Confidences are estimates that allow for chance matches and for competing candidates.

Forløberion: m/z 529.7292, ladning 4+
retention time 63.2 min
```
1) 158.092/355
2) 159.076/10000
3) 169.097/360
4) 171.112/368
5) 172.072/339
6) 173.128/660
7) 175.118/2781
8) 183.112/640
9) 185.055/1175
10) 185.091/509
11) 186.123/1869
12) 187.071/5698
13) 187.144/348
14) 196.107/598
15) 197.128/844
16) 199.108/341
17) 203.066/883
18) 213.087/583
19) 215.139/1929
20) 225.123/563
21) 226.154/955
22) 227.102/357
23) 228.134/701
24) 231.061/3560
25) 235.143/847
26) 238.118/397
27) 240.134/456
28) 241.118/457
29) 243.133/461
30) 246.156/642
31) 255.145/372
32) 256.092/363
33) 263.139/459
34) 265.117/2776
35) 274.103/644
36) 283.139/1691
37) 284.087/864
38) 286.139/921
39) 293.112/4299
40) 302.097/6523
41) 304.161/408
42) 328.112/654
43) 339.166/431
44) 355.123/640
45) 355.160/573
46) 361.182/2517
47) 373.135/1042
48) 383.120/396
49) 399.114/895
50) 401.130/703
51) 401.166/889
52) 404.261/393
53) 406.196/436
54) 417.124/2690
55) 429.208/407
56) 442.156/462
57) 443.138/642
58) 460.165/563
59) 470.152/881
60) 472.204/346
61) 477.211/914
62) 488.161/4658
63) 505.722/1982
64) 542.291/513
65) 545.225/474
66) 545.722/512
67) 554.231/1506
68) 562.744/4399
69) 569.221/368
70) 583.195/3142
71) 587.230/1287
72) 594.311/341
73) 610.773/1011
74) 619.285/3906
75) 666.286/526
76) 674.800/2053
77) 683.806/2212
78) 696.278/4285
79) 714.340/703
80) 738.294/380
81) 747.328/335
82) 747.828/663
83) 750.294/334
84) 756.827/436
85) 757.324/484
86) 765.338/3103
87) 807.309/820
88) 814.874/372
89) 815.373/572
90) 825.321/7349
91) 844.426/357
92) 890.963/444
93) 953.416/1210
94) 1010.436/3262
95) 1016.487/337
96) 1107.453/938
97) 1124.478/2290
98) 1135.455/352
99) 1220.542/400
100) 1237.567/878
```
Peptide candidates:
- DADDAVYELNGKELC[+119.0041]GER [0.90]
Modifications: cysteinylation on C15 | Calculated monoisotopic mass: 2114.8885 Da | Precursor error: -0.4 ppm | Matched intensity: 83% | Cleavages seen: 16 of 17 | From protein: Serine/arginine-rich splicing factor 6 (SRSF6, Q13247) | Order taken from the database: D1-A2
Fragment annotation:
y1 +R: 175.118
y2 +E: 304.161
y3 +G: 361.182
y4 +C[+119.0041]: 583.195
y5 +L: 696.278
y6 +E: 825.321
y7 +K: 953.416
y7²⁺: 477.211
y8 +G: 1010.436
y8²⁺: 505.722
y9 +N: 1124.478
y9²⁺: 562.744
y10 +L: 1237.567
y10²⁺: 619.285
y11²⁺ +E: 683.806
y12²⁺ +Y: 765.338
y13²⁺ +V: 814.874
b2 +DA: 187.071
b3 +D: 302.097
b4 +D: 417.124
b5 +A: 488.161
b6 +V: 587.230
b7 +Y: 750.294
y1-NH3: 158.092
y6-H2O: 807.309
y9-NH3: 1107.453
y9-NH3²⁺: 554.231
y10-NH3: 1220.542
y10-NH3²⁺: 610.773
y11-H2O²⁺: 674.800
y12-NH3²⁺: 756.827
b3-H2O: 284.087
b4-H2O: 399.114
b5-H2O: 470.152
b6-H2O: 569.221
a2: 159.076
a3: 274.103
a5: 460.165
internal-AV: 171.112
internal-NG: 172.072
internal-GK: 186.123
internal-DD-CO: 203.066
internal-EL-CO: 215.139
internal-EL-H2O: 225.123
internal-LN: 228.134
internal-DD: 231.061
internal-VY-CO: 235.143
internal-EL: 243.133
internal-VY: 263.139
internal-YE-CO: 265.117
internal-DAV: 286.139
internal-YE: 293.112
internal-ADDA: 373.135
internal-DDAV: 401.166
internal-YEL: 406.196
internal-NGKE: 429.208
y12-NH3²⁺+i: 757.324
y13²⁺+i: 815.373

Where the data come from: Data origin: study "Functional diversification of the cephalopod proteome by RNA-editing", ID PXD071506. Species listed for the study: Homo sapiens and Doryteuthis pealeii. Enzyme used for proteolysis: trypsin. For these measurements the instrument was Orbitrap Exploris 480 and fragmentation was done by HCD.